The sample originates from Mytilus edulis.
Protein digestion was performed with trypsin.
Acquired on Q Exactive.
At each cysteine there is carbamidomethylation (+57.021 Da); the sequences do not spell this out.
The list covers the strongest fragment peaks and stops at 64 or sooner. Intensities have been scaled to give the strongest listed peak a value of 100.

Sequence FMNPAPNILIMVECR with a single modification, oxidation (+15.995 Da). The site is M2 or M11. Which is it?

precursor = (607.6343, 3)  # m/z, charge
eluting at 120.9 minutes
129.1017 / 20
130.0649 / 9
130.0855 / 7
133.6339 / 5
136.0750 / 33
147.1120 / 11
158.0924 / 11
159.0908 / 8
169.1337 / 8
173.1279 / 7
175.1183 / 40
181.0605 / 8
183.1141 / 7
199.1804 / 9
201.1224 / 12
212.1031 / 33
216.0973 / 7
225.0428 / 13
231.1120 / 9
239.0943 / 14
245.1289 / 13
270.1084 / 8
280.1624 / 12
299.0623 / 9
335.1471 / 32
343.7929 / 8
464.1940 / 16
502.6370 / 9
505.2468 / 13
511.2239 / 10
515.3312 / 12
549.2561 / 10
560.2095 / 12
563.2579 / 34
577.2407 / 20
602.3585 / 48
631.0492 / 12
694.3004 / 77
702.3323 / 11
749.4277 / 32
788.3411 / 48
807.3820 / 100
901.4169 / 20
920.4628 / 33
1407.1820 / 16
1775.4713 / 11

Site = M2; peptide = FM(ox)NPAPNILIMVECR. The ions y5 at 694.3004, b7 at 788.3411 and y6 at 807.3820 fit M2 and not M11.

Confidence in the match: 99%
Interpreted peaks:
| m/z | ion |
|---|---|
| 175.1183 | y1 |
| 335.1471 | y2 |
| 464.1940 | y3 |
| 563.2579 | y4 |
| 694.3004 | y5 |
| 807.3820 | y6 |
| 920.4628 | y7 |
| 577.2407 | b5 |
| 788.3411 | b7 |
| 901.4169 | b8 |
| 158.0924 | y1-NH3 |
| 231.1120 | b2-CH4SO |
| 560.2095 | b5-NH3 |
| 212.1031 | NP internal |
| 245.1289 | IM internal |